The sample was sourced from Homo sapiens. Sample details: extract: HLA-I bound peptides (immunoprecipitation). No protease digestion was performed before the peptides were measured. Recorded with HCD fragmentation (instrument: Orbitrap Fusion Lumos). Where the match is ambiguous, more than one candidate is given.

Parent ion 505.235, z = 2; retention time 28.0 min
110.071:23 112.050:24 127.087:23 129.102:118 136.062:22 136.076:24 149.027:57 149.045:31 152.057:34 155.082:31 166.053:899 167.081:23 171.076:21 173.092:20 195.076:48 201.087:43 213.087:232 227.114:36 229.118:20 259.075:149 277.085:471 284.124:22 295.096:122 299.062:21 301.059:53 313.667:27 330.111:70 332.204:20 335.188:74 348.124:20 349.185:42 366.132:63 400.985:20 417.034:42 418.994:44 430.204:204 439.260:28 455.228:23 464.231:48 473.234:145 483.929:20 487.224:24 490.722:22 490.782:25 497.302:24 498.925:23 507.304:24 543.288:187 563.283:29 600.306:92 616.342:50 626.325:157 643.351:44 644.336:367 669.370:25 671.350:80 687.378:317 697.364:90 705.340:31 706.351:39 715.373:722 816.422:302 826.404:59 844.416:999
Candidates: {"SRADLTAEM[Oxidation]": "99%"}
Mods: oxidation on M9
From protein: Cdc42 effector protein 4 (CDC42EP4, Q9H3Q1)
Location: 18-26
Taxon: Homo sapiens
Identified fragments: 155.08 internal TA-H2O; 166.05 y(1); 173.09 internal TA; 201.09 internal AE; 227.11 b(2)-NH3; 229.12 internal DL; 277.09 y(2)-H2O; 295.10 y(2); 313.67 b(6)-H2O^2+; 348.12 y(3)-H2O; 349.19 b(7)-H2O^2+; 366.13 y(3); 430.20 b(4); 473.23 prec-CH4SO^2+; 543.29 b(5); 616.34 a(6); 626.33 b(6)-H2O; 644.34 b(6); 687.38 a(7); 697.36 b(7)-H2O; 715.37 b(7); 816.42 a(8); 826.40 b(8)-H2O; 844.42 b(8)